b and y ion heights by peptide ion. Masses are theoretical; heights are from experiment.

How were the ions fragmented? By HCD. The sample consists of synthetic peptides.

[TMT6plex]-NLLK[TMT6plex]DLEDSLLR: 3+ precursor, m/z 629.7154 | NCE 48
MZ = 175.119, ab = 100, ann = y1
MZ = 201.147, ab = 1, ann = y3(2+)
MZ = 288.203, ab = 9, ann = y2
MZ = 302.177, ab = 2, ann = y5(2+)
MZ = 344.213, ab = 67, ann = b1
MZ = 401.287, ab = 6, ann = y3
MZ = 457.297, ab = 41, ann = b2
MZ = 464.323, ab = 12, ann = b4(2+)
MZ = 488.319, ab = 94, ann = y4
MZ = 521.837, ab = 56, ann = b5(2+)
MZ = 570.381, ab = 22, ann = b3
MZ = 578.379, ab = 10, ann = b6(2+)
MZ = 603.346, ab = 14, ann = y5
MZ = 642.900, ab = 13, ann = b7(2+)
MZ = 659.382, ab = 2, ann = y9(2+)
MZ = 700.414, ab = 43, ann = b8(2+)
MZ = 715.924, ab = 2, ann = y10(2+)
MZ = 732.389, ab = 5, ann = y6
MZ = 743.930, ab = 10, ann = b9(2+)
MZ = 800.472, ab = 2, ann = b10(2+)
MZ = 845.473, ab = 28, ann = y7
MZ = 857.014, ab = 2, ann = b11(2+)
MZ = 960.500, ab = 6, ann = y8

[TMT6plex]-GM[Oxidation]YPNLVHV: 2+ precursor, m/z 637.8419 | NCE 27
MZ = 255.145, ab = 100, ann = y2
MZ = 354.214, ab = 9, ann = y3
MZ = 434.227, ab = 1, ann = b2
MZ = 467.298, ab = 2, ann = y4
MZ = 579.302, ab = 48, ann = b8(2+)
MZ = 597.290, ab = 6, ann = b3
MZ = 678.393, ab = 2, ann = y6
MZ = 808.386, ab = 10, ann = b5
MZ = 921.470, ab = 18, ann = b6
MZ = 1020.539, ab = 54, ann = b7

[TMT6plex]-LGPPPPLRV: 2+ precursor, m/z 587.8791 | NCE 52
MZ = 274.187, ab = 2, ann = y2
MZ = 343.254, ab = 11, ann = b1
MZ = 400.276, ab = 100, ann = b2
MZ = 484.324, ab = 2, ann = y4
MZ = 497.328, ab = 8, ann = b3
MZ = 581.377, ab = 4, ann = y5
MZ = 678.430, ab = 3, ann = y6
MZ = 775.482, ab = 1, ann = y7
MZ = 832.504, ab = 2, ann = y8

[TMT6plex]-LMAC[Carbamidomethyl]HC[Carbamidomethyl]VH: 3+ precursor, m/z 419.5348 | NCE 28
MZ = 156.077, ab = 100, ann = y1
MZ = 255.145, ab = 13, ann = y2
MZ = 276.621, ab = 33, ann = y4(2+)
MZ = 343.254, ab = 43, ann = b1
MZ = 356.636, ab = 10, ann = y5(2+)
MZ = 392.155, ab = 8, ann = y6(2+)
MZ = 415.176, ab = 46, ann = y3
MZ = 421.714, ab = 12, ann = b5(2+)
MZ = 457.675, ab = 6, ann = y7(2+)
MZ = 474.295, ab = 67, ann = b2
MZ = 501.730, ab = 32, ann = b6(2+)
MZ = 545.332, ab = 75, ann = b3
MZ = 551.264, ab = 10, ann = b7(2+)
MZ = 552.235, ab = 38, ann = y4
MZ = 705.363, ab = 39, ann = b4
MZ = 712.265, ab = 11, ann = y5
MZ = 783.302, ab = 6, ann = y6
MZ = 842.421, ab = 6, ann = b5

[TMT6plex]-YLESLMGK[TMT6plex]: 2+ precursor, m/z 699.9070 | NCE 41
MZ = 376.276, ab = 51, ann = y1
MZ = 393.234, ab = 100, ann = b1
MZ = 433.297, ab = 63, ann = y2
MZ = 506.318, ab = 44, ann = b2
MZ = 564.338, ab = 51, ann = y3
MZ = 635.360, ab = 63, ann = b3
MZ = 677.422, ab = 18, ann = y4
MZ = 722.392, ab = 64, ann = b4
MZ = 764.454, ab = 31, ann = y5
MZ = 835.476, ab = 29, ann = b5
MZ = 893.496, ab = 23, ann = y6
MZ = 966.517, ab = 13, ann = b6
MZ = 1006.580, ab = 22, ann = y7
MZ = 1023.538, ab = 9, ann = b7

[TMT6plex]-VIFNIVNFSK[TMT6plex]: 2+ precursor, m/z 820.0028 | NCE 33
MZ = 329.239, ab = 100, ann = b1
MZ = 376.276, ab = 37, ann = y1
MZ = 442.323, ab = 66, ann = b2
MZ = 463.308, ab = 36, ann = y2
MZ = 589.391, ab = 41, ann = b3
MZ = 610.376, ab = 25, ann = y3
MZ = 703.434, ab = 45, ann = b4
MZ = 724.419, ab = 65, ann = y4
MZ = 816.518, ab = 56, ann = b5
MZ = 823.488, ab = 69, ann = y5
MZ = 915.586, ab = 36, ann = b6
MZ = 936.572, ab = 23, ann = y6
MZ = 1029.629, ab = 20, ann = b7
MZ = 1050.615, ab = 33, ann = y7
MZ = 1176.698, ab = 10, ann = b8
MZ = 1197.683, ab = 53, ann = y8
MZ = 1263.730, ab = 13, ann = b9
MZ = 1310.767, ab = 45, ann = y9

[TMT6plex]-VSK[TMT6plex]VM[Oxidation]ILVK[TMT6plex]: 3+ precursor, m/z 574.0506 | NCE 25
MZ = 329.239, ab = 49, ann = b1
MZ = 376.276, ab = 54, ann = y1
MZ = 387.268, ab = 35, ann = b3(2+)
MZ = 416.271, ab = 8, ann = b2
MZ = 436.802, ab = 80, ann = b4(2+)
MZ = 475.344, ab = 68, ann = y2
MZ = 510.320, ab = 75, ann = b5(2+)
MZ = 566.862, ab = 89, ann = b6(2+)
MZ = 588.428, ab = 56, ann = y3
MZ = 623.404, ab = 100, ann = b7(2+)
MZ = 652.941, ab = 17, ann = y7(2+)
MZ = 672.938, ab = 58, ann = b8(2+)
MZ = 696.457, ab = 97, ann = y8(2+)
MZ = 701.512, ab = 35, ann = y4
MZ = 848.548, ab = 18, ann = y5

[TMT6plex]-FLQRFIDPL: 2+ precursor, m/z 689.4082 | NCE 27
MZ = 229.155, ab = 4, ann = y2
MZ = 344.182, ab = 1, ann = y3
MZ = 377.239, ab = 1, ann = b1
MZ = 575.335, ab = 100, ann = b7(2+)
MZ = 1149.662, ab = 1, ann = b7